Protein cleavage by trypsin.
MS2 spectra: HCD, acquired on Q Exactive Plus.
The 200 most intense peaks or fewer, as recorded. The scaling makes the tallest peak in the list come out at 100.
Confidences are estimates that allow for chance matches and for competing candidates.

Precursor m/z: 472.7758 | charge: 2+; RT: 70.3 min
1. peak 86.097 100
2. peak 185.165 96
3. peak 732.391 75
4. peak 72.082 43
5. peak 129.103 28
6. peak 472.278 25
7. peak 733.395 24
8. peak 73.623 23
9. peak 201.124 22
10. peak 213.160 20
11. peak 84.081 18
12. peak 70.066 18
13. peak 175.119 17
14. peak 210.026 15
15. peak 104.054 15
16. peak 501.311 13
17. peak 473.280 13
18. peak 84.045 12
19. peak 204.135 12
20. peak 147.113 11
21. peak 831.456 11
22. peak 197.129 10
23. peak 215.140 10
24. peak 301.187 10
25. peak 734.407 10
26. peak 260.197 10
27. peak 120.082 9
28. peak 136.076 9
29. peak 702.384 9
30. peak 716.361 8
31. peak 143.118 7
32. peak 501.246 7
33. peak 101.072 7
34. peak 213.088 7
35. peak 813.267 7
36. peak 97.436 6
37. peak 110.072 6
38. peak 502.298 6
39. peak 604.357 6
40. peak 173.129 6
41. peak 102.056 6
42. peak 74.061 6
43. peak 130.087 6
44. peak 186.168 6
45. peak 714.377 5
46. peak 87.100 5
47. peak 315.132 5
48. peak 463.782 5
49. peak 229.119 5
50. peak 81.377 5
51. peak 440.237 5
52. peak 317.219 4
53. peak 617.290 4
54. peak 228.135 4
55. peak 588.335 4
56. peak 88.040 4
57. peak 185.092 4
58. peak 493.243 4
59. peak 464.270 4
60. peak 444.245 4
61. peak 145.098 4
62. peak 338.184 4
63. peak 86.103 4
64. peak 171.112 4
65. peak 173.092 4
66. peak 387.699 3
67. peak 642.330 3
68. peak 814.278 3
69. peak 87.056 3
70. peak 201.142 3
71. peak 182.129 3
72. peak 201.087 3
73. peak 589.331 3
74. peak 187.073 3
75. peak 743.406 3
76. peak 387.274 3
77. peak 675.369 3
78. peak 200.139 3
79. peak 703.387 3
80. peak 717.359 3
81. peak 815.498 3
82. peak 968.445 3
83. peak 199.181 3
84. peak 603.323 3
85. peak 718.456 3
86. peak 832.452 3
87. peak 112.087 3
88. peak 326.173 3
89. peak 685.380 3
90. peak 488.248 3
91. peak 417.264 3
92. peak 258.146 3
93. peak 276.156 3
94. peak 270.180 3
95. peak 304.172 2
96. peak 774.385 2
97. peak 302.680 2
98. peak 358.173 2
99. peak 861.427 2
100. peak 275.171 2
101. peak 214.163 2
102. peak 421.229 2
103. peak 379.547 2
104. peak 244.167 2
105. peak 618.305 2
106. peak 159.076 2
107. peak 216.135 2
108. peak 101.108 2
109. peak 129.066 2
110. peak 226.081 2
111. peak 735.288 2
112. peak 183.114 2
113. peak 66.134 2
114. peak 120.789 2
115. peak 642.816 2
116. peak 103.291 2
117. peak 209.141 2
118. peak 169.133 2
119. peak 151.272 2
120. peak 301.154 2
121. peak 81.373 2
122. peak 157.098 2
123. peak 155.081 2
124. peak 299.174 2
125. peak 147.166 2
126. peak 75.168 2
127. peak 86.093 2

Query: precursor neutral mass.
Computed: 943.537 Da. Method: (m/z − 1.00728) × 2.

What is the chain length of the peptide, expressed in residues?
Length: 10 residues.

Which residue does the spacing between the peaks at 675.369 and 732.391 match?
The separation is 57.022, consistent with glycine (G) at residue mass 57.021.

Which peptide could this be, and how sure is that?
LVGSSPSLGK (firm)

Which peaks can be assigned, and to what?
86.097  imm. L/I
185.165  a2
732.391  y8
72.082  imm. V
129.103  y1-H2O
733.395  y8 isotope
201.124  int. SL
213.160  b2
84.081  imm. K-NH3
70.066  imm. P
501.311  y5
204.135  y2
147.113  y1
831.456  y9
143.118  int. LG-CO
173.129  int. SL-CO
130.087  y1-NH3
186.168  a2 isotope
714.377  y8-H2O
87.100  imm. L/I isotope
317.219  y3
588.335  y6
185.092  int. SP
444.245  b5
338.184  y7(2+)
171.112  int. LG
675.369  y7
832.452  y9 isotope
258.146  int. SLG
270.180  b3
214.163  b2 isotope
101.108  imm. K
183.114  int. SL-H2O
157.098  int. VG

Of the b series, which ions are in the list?
b2, b3 and b5.